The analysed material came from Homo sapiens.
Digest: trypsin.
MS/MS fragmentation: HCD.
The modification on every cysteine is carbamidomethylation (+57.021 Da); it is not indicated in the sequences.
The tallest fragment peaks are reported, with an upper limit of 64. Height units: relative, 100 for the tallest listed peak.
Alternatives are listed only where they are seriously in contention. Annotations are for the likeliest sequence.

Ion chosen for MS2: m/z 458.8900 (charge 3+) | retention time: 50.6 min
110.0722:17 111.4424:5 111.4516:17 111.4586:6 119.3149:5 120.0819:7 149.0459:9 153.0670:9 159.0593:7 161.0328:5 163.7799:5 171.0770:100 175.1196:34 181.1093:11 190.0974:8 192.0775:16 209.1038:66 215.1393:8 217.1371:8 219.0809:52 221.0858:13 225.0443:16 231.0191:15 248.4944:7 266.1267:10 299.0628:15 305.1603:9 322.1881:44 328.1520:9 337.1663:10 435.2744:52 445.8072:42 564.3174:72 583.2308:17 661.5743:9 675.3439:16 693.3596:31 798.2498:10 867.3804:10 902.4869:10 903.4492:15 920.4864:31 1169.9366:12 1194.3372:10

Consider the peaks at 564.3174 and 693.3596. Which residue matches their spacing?
The residue mass of glutamine (Q) with deamidation is 129.0426, which matches the gap of 129.0422.

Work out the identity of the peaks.
| m/z | ion |
|---|---|
| 564.3174 | y(4) |
| 209.1038 | int. AH |
| 219.0809 | a(2) |
| 435.2744 | y(3) |
| 322.1881 | y(2) |
| 175.1196 | y(1) |
| 920.4864 | y(7) |
| 693.3596 | y(5) |
| 583.2308 | b(5) |
| 110.0722 | immonium H |
| 675.3439 | y(5)-H2O |
| 181.1093 | int. AH-CO |
| 266.1267 | int. HQ |
| 305.1603 | y(2)-NH3 |
| 120.0819 | immonium F |

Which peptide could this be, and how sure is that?
DMAHQVQ[Deamidated]ELFR, probability 0.99

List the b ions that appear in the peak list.
b5.

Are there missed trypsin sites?
Zero missed sites.